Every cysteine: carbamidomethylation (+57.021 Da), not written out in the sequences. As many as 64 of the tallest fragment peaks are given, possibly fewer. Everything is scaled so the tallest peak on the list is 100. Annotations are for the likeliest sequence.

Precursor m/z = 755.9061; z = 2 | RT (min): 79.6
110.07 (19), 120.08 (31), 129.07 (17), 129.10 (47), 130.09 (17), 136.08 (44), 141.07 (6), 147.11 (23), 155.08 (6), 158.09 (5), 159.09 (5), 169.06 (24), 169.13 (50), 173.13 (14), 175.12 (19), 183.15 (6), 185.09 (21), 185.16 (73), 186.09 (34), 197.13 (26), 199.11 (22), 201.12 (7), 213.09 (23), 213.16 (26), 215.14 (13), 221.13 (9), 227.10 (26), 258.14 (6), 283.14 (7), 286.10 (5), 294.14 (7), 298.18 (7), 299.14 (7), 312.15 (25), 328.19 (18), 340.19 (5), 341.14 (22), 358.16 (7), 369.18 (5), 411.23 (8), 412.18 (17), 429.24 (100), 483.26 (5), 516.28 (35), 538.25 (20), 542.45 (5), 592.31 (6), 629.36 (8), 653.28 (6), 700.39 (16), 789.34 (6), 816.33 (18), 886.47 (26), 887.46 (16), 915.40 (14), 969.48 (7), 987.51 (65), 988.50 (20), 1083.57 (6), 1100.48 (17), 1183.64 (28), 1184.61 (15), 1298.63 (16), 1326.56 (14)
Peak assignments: 129.10 y1-18; 130.09 y1-17; 147.11 y1; 185.16 a2; 213.16 b2; 258.14 y2-17; 283.14 internal-PGQ; 298.18 internal-PVT; 312.15 internal-VDP; 328.19 b3; 429.24 y4; 516.28 y5; 629.36 y6; 700.39 y7; 886.47 y9; 987.51 y10; 1183.64 y12
Peptide: IVDPVTGEALSPGQK 99%
Matched intensity: 43%
Cleavages seen: 9 of 14
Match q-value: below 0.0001
Protein: 4-coumarate--CoA ligase-like 9 (LOC100804044, I1KC54)
Protein's organism: Glycine max
Measured neutral mass: 1509.798 Da

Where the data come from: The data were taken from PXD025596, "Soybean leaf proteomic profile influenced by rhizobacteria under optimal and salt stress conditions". The sample derives from Glycine max. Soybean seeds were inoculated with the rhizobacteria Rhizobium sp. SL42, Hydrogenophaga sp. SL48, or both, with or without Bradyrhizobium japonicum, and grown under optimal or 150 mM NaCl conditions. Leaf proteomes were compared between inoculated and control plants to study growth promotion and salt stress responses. Sample details: material: leaf; setting: growth chamber, vermiculite; time: 28 days after planting. The proteins had been digested by trypsin. Measurements were performed with Q Exactive HF as the instrument.